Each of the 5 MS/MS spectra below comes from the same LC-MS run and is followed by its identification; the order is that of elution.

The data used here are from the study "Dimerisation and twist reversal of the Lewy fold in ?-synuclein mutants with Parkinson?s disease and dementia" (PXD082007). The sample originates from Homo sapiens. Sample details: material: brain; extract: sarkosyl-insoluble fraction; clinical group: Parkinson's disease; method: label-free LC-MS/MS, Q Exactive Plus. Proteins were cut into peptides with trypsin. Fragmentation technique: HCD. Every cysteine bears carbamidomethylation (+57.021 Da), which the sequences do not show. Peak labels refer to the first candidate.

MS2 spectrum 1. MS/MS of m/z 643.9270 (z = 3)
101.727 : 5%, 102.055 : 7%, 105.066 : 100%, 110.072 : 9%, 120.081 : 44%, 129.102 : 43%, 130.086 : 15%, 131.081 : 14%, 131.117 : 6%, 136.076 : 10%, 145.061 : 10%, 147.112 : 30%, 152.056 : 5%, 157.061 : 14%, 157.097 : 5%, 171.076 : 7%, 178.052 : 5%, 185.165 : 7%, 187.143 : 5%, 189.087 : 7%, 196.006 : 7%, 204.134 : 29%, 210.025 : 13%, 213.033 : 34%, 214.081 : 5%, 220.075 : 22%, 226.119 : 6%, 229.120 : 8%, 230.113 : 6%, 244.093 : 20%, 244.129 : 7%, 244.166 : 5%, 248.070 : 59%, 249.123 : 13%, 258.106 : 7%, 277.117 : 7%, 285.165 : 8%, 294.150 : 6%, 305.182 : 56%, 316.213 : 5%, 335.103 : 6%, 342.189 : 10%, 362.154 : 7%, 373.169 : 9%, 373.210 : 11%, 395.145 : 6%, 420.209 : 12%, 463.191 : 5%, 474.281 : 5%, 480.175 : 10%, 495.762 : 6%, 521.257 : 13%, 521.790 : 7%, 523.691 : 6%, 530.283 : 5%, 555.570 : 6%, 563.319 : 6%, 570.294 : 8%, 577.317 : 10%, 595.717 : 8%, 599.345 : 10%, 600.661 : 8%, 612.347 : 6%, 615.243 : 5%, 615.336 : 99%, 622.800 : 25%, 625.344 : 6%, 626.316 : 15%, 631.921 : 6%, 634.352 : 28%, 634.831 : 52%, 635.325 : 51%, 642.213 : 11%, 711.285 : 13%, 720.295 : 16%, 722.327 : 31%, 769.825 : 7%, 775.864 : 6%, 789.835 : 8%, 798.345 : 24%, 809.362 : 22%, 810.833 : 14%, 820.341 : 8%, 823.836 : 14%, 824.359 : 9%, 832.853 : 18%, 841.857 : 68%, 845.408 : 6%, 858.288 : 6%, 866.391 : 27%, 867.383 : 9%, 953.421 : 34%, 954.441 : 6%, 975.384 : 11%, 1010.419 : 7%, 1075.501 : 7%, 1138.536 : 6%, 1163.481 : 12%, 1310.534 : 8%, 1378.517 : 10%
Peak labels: y1 +K at 147.112, y2 +G at 204.134, y3 +T at 305.182, y4 +D at 420.209, y5 +T at 521.257, y7 +SN at 722.327, y8 +S at 809.362, y9 +G at 866.391, y10 +S at 953.421, y14^2 at 720.295, y15^2 +V at 769.825, y16^2 +G at 798.345, y17^2 +S at 841.857, b2 +SC at 248.070, b3 +S at 335.103, b6 +GVE(na) at 642.213, y1-H2O at 129.102, y1-NH3 at 130.086, y14-H2O^2 at 711.285, y16-NH3^2 at 789.835, y17-H2O^2 at 832.853, a2 at 220.075, int. SGV-H2O at 226.119, int. SGV at 244.129, F immonium at 120.081
Putative IDs: {"SCSGVEFSTSGSSNTDTGK and a sodium ion in place of a proton (+21.982 Da), position not fixed by the fragments": "90%"}

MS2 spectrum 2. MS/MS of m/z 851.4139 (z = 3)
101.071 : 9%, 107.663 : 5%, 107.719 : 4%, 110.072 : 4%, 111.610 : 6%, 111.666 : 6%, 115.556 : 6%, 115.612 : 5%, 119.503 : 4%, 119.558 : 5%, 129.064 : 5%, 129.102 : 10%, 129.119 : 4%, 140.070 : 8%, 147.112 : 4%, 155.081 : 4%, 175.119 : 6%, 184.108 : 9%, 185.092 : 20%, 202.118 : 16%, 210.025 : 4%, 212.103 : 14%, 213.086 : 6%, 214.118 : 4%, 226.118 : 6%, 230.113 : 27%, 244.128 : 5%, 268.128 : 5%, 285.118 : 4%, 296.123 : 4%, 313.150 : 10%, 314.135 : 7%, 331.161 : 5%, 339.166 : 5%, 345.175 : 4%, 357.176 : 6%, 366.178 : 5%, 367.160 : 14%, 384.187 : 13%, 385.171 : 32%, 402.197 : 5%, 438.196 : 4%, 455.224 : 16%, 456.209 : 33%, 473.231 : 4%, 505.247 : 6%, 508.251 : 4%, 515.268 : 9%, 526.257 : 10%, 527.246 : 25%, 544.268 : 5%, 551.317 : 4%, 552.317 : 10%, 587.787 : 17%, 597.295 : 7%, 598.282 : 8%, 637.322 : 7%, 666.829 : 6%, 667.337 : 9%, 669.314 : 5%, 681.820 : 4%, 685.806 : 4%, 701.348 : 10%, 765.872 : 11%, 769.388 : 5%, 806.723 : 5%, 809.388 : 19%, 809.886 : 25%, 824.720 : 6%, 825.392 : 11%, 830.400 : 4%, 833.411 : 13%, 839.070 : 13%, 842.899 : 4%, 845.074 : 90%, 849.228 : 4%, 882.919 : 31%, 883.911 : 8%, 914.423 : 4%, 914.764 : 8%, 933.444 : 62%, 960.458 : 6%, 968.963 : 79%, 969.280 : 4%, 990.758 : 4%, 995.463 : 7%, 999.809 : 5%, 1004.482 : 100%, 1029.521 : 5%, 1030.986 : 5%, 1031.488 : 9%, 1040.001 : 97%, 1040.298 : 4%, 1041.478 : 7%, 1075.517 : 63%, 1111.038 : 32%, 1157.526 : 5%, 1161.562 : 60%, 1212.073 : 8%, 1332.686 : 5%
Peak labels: y1 +R at 175.119, y15^2 at 587.787, y16^2 +V at 637.322, y17^2 +Q at 701.348, y18^2 +E at 765.872, y19^2 +S at 809.388, y20^2 +F at 882.919, y21^2 +T at 933.444, y22^2 +A at 968.963, y23^2 +A at 1004.482, y24^2 +A at 1040.001, y25^2 +A at 1075.517, y26^2 +A at 1111.038, y27^2 +T at 1161.562, b2 +QT at 230.113, b3 +T at 331.161, b4 +A at 402.197, b5 +A at 473.231, b6 +A at 544.268, y22-NH3^2 at 960.458, y24-H2O^2 at 1030.986, y24-NH3^2 at 1031.488, b2-H2O at 212.103, b2-NH3 at 213.086, b3-H2O at 313.150, b3-NH3 at 314.135, b4-H2O at 384.187, b4-NH3 at 385.171, b5-H2O at 455.224, b5-NH3 at 456.209, b6-H2O at 526.257, b6-NH3 at 527.246, b7-H2O at 597.295, b7-NH3 at 598.282, b8-NH3 at 669.314, b9-H2O at 769.388, a1 at 101.071, a2 at 202.118, precursor-H2O^3 at 845.074, int. AAA at 214.118, int. TAA-H2O at 226.118, int. TAA at 244.128, int. EQV-H2O at 339.166, int. TTAA at 345.175, int. EQV at 357.176, y19^2 13C at 809.886
Putative IDs: {"QTTAAAAATFSEQVGGGSGGAGRGGAASR via the M+1 peak": "99%"}
Modified residues: none; Elemental formula: C102H167N37O40

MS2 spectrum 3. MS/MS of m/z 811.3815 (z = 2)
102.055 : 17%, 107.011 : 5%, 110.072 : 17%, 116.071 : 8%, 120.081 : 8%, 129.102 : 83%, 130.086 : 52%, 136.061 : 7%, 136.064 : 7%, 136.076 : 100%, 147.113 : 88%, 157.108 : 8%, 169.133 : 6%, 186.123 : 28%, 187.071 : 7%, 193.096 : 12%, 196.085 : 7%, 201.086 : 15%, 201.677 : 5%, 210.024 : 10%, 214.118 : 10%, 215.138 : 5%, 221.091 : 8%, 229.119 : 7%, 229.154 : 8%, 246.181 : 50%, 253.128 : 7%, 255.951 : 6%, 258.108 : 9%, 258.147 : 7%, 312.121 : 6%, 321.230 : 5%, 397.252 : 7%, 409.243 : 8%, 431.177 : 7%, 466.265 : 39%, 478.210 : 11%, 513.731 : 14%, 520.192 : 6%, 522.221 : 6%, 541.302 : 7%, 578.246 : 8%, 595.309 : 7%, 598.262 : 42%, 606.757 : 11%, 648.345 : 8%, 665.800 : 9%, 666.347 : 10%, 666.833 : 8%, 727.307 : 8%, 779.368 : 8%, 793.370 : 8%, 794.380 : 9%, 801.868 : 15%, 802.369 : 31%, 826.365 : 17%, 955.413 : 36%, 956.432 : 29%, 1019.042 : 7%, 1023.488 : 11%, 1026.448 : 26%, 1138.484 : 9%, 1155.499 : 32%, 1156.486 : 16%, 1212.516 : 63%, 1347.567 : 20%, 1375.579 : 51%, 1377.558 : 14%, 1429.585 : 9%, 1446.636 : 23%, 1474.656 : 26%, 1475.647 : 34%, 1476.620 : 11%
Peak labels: y1 +K at 147.113, y2 +V at 246.181, y3 +Y at 409.243, y4 +G at 466.265, y5 +E at 595.309, y6 +A at 666.347, y9 +EVE at 1023.488, b4 at 598.262, b5 +E at 727.307, b6 +V at 826.365, b7 +E at 955.413, b7^2 at 478.210, b8 +A at 1026.448, b8^2 at 513.731, b9 +E at 1155.499, b9^2 at 578.246, b10 +G at 1212.516, b10^2 at 606.757, b11 +Y at 1375.579, b12 +V at 1474.656, y1-H2O at 129.102, y1-NH3 at 130.086, y2-NH3 at 229.154, y6-H2O at 648.345, y12-H2O at 1446.636, b9-NH3 at 1138.484, precursor-H2O^2 at 801.868, precursor-NH3^2 at 802.369, int. EG at 187.071, int. GY-CO at 193.096, int. EA at 201.086, int. GY at 221.091, int. EV at 229.119, int. AEG at 258.108, E immonium at 102.055, Y immonium at 136.076
Putative IDs: {"RYYDEVEAEGYVK via the M+1 peak": "99%"}
Modified residues: none; Elemental formula: C73H105N17O25

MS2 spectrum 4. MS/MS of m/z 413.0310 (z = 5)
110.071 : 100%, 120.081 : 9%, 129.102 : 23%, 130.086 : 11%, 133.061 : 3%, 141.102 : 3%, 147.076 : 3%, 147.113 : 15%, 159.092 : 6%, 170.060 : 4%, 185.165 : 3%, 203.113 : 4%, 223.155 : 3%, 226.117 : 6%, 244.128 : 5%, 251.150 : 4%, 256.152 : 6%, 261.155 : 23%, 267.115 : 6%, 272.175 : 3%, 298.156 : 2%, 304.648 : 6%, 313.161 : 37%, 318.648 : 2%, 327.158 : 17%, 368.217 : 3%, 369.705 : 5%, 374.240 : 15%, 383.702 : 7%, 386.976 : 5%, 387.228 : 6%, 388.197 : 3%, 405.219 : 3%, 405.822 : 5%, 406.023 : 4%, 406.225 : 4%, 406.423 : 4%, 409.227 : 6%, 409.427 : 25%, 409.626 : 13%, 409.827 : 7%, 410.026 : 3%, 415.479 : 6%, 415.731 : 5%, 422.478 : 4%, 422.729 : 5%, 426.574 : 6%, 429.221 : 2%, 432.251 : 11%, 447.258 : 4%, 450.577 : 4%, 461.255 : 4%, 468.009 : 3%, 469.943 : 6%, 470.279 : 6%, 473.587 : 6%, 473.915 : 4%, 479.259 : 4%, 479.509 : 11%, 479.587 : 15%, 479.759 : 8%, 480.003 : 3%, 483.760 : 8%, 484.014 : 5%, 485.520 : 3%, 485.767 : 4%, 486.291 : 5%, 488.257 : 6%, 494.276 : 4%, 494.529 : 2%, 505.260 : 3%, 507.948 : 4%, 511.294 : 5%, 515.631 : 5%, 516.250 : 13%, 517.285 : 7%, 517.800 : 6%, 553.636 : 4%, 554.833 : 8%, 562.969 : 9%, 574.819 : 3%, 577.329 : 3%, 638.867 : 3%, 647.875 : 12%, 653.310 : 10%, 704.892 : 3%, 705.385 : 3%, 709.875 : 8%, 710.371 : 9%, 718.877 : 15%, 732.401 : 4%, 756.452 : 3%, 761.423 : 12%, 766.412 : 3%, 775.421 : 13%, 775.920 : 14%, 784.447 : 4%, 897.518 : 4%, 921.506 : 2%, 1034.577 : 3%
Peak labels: y1 +K at 147.113, y2 +N at 261.155, y3 +I at 374.240, y4 +H at 511.294, y4^2 at 256.152, y9^2 at 554.833, y10^2 +W at 647.875, y10^3 at 432.251, y11^3 +L at 469.943, y12^3 +H at 515.631, y14^3 +GQ at 577.329, b4 at 388.197, b5 +Q at 516.250, b6 +H at 653.310, b6^2 at 327.158, b7^2 +L at 383.702, b11^3 at 450.577, b12^2 +S at 718.877, b12^3 at 479.587, b13^2 +I at 775.421, b13^3 at 517.285, b14^3 +H at 562.969, y1-H2O at 129.102, y1-NH3 at 130.086, y2-NH3 at 244.128, y4-NH3 at 494.276, y10-H2O^2 at 638.867, b3-H2O at 313.161, b6-NH3^2 at 318.648, b12-H2O^2 at 709.875, b12-NH3^2 at 710.371, b13-H2O^2 at 766.412, a2 at 147.076, a5 at 488.257, precursor-H2O^5 at 409.227, precursor-NH3^5 at 409.427, int. HL-CO at 223.155, int. HL at 251.150, int. SRGQ at 429.221, H immonium at 110.071, W immonium at 159.092, precursor-NH3^5 13C at 409.626, precursor-NH3^5 13C2 at 409.827, precursor-NH3^5 13C3 at 410.026, y11^3 13C at 470.279, b13^2 13C at 775.920
Putative IDs: {"SSRGQHLWQRLSIHINK via the M+1 peak": "99%"}
Modified residues: none; Elemental formula: C90H146N32O24

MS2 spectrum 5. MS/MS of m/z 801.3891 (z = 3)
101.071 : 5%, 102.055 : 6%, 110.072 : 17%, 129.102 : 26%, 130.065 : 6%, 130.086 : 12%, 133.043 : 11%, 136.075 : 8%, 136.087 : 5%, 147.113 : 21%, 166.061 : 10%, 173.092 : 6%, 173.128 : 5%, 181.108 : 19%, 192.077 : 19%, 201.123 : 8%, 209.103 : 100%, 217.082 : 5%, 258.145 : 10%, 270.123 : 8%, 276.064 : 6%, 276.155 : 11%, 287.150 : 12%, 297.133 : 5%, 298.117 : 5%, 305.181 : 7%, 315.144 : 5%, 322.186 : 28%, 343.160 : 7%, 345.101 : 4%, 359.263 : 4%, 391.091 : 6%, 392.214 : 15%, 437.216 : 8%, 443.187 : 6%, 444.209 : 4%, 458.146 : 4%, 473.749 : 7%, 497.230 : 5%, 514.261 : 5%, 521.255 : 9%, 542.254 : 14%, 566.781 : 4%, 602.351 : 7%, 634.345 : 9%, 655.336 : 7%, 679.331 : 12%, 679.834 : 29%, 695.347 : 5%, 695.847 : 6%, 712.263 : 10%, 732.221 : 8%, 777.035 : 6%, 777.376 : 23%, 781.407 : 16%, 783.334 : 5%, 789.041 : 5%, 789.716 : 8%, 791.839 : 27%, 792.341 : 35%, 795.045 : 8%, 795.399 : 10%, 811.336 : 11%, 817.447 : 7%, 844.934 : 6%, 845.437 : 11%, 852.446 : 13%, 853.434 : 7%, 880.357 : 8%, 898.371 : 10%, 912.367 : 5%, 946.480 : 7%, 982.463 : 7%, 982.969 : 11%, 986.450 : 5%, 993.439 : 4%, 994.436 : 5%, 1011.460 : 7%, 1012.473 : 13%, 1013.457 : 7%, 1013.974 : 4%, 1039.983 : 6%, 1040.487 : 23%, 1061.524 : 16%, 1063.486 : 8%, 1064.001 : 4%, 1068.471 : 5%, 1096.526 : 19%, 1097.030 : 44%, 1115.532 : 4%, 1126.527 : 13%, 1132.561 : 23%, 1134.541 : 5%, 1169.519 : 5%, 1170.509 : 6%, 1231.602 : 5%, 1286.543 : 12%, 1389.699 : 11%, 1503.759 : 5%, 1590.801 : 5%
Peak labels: y1 +K at 147.113, y2 +E at 276.155, y5 +RAV at 602.351, y7 +SQ at 817.447, y8 +E at 946.480, y8^2 at 473.749, y9 +D at 1061.524, y10 +A at 1132.561, y10^2 at 566.781, y13 +GTV at 1389.699, y13^2 at 695.347, y15^2 +SL at 795.399, y16^2 +V at 844.934, y18^2 +CD at 982.463, y19^2 +D at 1039.983, y20^2 +L at 1096.526, y21^3 +H at 777.035, b2 +AH at 209.103, b3 +L at 322.186, b4 +D at 437.216, b6 +CD at 712.263, b7 +V at 811.336, b8 +S at 898.371, b9 +L at 1011.460, b10 +G at 1068.471, b11 +T at 1169.519, b15^2 at 792.341, b19^2 at 1013.457, y1-H2O at 129.102, y1-NH3 at 130.086, y2-H2O at 258.145, y10-NH3 at 1115.532, b8-H2O at 880.357, b9-H2O at 993.439, b9-H2O^2 at 497.230, b15-H2O^2 at 783.334, a2 at 181.108, precursor-NH3^3 at 795.045, int. SL-CO at 173.128, int. SL at 201.123, int. ES at 217.082, int. DC at 276.064, int. DCD at 391.091, Q immonium at 101.071, E immonium at 102.055, H immonium at 110.072, C(cam) immonium at 133.043, y13^2 13C at 695.847, y21^3 13C at 777.376, y16^2 13C at 845.437, y18^2 13C at 982.969, b9-H2O 13C at 994.436, y19^2 13C at 1040.487, y20^2 13C at 1097.030
Putative IDs: {"AHLDCDVSLGTVADESQRAVEK via the M+2 peak": "99%"}
Modified residues: only the fixed ones; Elemental formula: C98H162N30O38S